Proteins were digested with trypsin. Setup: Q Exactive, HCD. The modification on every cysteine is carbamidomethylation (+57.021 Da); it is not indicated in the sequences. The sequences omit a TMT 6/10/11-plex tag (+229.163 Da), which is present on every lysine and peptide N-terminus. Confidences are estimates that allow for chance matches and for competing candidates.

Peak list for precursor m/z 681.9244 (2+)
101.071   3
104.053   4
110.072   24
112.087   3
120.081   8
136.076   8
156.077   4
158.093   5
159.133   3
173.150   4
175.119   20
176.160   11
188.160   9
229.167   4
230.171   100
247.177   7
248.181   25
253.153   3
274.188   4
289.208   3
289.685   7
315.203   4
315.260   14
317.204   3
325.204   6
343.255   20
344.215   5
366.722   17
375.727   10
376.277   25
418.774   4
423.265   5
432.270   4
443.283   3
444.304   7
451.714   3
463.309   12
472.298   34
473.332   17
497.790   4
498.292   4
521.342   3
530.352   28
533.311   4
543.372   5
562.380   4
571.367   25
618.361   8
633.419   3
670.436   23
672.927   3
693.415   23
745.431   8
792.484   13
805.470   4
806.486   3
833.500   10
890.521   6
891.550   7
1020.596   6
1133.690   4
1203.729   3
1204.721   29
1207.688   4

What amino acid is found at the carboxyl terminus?
That is lysine (K).

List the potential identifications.
LEVVYGPK - confident

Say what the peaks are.
136.076	imm(Y)
230.171	tag ion
315.260	a1
343.255	b1
376.277	y1
444.304	a2
472.298	b2
473.332	y2
530.352	y3
543.372	a3
571.367	b3
670.436	b4
672.927	prec-H2O++
693.415	y4
792.484	y5
833.500	b5
890.521	b6
891.550	y6
1020.596	y7